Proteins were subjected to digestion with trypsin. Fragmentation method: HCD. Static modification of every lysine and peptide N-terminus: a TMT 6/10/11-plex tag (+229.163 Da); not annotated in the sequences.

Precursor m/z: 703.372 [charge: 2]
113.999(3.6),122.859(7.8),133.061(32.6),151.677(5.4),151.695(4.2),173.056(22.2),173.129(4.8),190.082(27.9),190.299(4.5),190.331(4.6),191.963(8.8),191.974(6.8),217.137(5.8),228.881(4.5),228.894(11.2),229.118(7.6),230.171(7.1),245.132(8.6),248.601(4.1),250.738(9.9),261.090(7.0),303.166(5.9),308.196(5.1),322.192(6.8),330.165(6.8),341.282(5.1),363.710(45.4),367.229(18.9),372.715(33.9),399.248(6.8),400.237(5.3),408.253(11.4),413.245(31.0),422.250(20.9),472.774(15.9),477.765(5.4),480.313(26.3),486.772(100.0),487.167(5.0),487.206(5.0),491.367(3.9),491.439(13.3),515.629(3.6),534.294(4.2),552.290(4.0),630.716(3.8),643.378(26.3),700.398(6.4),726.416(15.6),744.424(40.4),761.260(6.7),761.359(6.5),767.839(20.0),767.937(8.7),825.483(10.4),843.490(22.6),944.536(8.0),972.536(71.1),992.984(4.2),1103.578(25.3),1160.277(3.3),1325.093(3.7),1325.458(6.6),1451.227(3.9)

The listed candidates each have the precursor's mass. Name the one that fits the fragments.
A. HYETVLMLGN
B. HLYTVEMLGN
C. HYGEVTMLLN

HLYTVEMLGN (B). Ion matches (b and y): 8 for A, 13 for B and 2 for C.

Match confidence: almost certain
Fragment annotation: b6++ = 486.772 | b6 = 972.536 | b4 = 744.424 | y1 = 133.061 | b5-H2O++ = 413.245 | y2 = 190.082 | b3 = 643.378 | b2 = 480.313 | b7 = 1103.578 | b5 = 843.490 | y2-NH3 = 173.056 | b5++ = 422.250 | b1 = 367.229 | b4-H2O = 726.416 | b5-H2O = 825.483 | internal-ML = 245.132 | a6 = 944.536 | internal-VE = 229.118 | tag ion = 230.171 | internal-EM = 261.090 | internal-TVE = 330.165 | y3 = 303.166 | internal-ML-CO = 217.137 | b6-H2O++ = 477.765 | b7++ = 552.290